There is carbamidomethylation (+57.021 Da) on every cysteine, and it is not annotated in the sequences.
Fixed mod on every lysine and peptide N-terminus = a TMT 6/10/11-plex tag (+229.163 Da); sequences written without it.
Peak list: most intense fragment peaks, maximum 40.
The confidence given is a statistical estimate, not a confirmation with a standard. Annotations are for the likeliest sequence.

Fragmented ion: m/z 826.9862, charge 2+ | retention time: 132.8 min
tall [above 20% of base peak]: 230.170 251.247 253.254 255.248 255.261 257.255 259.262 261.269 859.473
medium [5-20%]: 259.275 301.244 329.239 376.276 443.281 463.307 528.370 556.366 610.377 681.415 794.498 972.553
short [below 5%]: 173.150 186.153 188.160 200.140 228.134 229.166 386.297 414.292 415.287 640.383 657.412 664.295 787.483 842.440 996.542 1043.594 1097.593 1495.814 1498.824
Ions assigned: 230.170 cleaved tag | 301.244 a(1) | 329.239 b(1) | 376.276 y(1) | 415.287 a(2) | 443.281 b(2) | 463.307 y(2) | 528.370 a(3) | 556.366 b(3) | 610.377 y(3) | 640.383 b(4)-NH3 | 657.412 b(4) | 681.415 y(4) | 794.498 y(5) | 842.440 b(6)-NH3 | 859.473 b(6) | 972.553 b(7) | 1043.594 b(8)
Suggested sequence: VNLTSDIAFSK
Match probability: 99%
Other contenders: none close
Mods: only the fixed ones; Chemical formula: C69[13C]8H127N15[15N]2O22; Precursor error: +1.7 ppm; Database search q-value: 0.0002; Organism: Mytilus galloprovincialis; Neutral mass: 1651.958 Da; Order not shown by the fragments: S5-D6

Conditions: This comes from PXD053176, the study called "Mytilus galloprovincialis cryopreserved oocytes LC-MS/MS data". The sample analysed here came from Mytilus galloprovincialis. Sample details: material: oocytes; multiplexed conditions: seawater control, DMSO 1.5 M, ethylene glycol 1.5 M, each cryoprotectant with flash freezing or monitored slow freezing; fraction: 6. The digestion used trypsin. Measurements were performed with LTQ Orbitrap Elite as the instrument.